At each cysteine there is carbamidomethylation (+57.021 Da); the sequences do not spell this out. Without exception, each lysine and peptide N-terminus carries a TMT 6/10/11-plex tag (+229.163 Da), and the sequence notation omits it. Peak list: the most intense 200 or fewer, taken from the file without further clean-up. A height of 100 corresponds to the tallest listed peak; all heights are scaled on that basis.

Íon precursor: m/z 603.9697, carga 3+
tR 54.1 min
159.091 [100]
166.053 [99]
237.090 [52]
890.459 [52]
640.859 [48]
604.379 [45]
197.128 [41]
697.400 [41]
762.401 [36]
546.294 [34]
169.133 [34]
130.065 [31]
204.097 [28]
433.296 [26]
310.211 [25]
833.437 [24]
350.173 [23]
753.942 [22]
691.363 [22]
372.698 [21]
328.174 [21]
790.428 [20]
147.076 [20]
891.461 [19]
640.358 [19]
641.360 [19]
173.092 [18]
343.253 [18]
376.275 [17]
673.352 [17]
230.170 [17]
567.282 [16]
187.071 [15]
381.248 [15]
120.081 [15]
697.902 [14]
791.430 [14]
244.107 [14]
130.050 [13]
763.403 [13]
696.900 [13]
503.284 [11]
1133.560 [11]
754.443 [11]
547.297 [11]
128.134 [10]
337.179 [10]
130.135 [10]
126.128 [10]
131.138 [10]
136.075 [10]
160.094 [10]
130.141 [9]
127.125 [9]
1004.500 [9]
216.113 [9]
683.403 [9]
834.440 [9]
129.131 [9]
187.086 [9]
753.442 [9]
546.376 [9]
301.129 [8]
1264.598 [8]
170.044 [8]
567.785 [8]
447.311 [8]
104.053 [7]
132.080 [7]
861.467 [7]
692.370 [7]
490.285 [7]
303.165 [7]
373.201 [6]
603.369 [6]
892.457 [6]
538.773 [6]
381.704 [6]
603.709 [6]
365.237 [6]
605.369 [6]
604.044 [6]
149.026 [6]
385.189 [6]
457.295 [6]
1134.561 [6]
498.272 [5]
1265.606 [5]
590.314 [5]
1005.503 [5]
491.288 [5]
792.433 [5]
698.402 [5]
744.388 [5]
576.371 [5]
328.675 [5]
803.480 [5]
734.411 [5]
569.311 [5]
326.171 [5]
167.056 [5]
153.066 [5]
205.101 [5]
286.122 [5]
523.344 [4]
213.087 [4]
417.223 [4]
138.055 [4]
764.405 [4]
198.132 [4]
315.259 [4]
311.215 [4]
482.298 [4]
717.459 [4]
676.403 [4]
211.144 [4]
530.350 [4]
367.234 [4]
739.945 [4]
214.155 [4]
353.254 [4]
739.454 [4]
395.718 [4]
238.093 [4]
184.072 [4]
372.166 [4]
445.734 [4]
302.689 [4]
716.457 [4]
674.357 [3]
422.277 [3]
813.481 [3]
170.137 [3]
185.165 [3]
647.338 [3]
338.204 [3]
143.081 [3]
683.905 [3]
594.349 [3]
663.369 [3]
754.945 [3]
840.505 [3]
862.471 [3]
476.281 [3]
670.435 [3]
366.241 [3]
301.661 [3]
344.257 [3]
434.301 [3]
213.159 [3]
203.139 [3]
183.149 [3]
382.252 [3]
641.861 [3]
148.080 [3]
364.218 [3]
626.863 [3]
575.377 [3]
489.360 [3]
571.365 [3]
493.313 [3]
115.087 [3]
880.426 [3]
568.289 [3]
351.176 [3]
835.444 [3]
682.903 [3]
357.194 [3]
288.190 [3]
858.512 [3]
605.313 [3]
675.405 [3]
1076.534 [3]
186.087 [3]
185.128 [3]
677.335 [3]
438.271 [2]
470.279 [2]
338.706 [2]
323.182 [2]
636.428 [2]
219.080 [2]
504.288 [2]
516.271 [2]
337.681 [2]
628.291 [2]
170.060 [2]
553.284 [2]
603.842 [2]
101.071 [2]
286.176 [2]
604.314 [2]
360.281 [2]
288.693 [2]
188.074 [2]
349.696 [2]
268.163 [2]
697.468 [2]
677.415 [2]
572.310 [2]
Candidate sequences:
  ICSTAAGWGMPVLAM[Oxidation], very high, 99%
Modified residues: oxidation on M15
Chemical formula: C76[13C]4H129N18[15N]O22S3
Precursor error: +2.6 ppm
Explained intensity: 44%
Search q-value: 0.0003
Protein: 2-amino-3,7-dideoxy-D-threo-hept-6-ulosonate synthase (DQK91_05055, A0A6P1ZNY8)
Taxon: Oceanidesulfovibrio marinus
Cleavage: one end was not made by the enzyme
Order not fixed by the main ion series: P11-V12
Annotation: 104.053 -> imm M, 126.128 -> reporter ion, 127.125 -> reporter ion, 128.134 -> reporter ion, 129.131 -> reporter ion, 130.135 -> reporter ion, 130.141 -> reporter ion, 131.138 -> reporter ion, 159.091 -> imm W, 160.094 -> imm W isotope, 166.053 -> y1, 167.056 -> y1 isotope, 173.092 -> y2-CH4SO, 219.080 -> y2-H2O, 230.170 -> whole tag, 237.090 -> y2, 238.093 -> y2 isotope, 286.122 -> internal-GMP, 286.176 -> y3-CH4SO, 301.129 -> internal-GWG, 310.211 -> internal-PVL, 311.215 -> internal-PVL isotope, 315.259 -> a1, 343.253 -> b1, 344.257 -> b1 isotope, 350.173 -> y3, 351.176 -> y3 isotope, 372.166 -> internal-AGWG, 381.248 -> internal-PVLA, 382.252 -> internal-PVLA isotope, 385.189 -> internal-GMPV, 482.298 -> y5-CH4SO, 503.284 -> b2, 504.288 -> b2 isotope, 546.294 -> y5, 547.297 -> y5 isotope, 572.310 -> b3-H2O, 590.314 -> b3, 663.369 -> a4, 673.352 -> b4-H2O, 674.357 -> b4-H2O isotope, 677.335 -> y6, 691.363 -> b4, 692.370 -> b4 isotope, 744.388 -> b5-H2O, 762.401 -> b5, 763.403 -> b5 isotope, 764.405 -> b5 2nd isotope, 833.437 -> b6, 834.440 -> b6 isotope, 835.444 -> b6 2nd isotope, 890.459 -> b7, 891.461 -> b7 isotope, 892.457 -> b7 2nd isotope, 1076.534 -> b8, 1133.560 -> b9, 1134.561 -> b9 isotope, 1264.598 -> b10, 1265.606 -> b10 isotope

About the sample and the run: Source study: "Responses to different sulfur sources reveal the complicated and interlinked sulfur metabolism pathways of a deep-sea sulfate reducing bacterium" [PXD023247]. Taxon: Oceanidesulfovibrio marinus. Recorded for this sample: run type: fraction series; strain: CS1; material: cells. The digestion used trypsin. Note that the data were acquired on Q Exactive Plus with HCD fragmentation.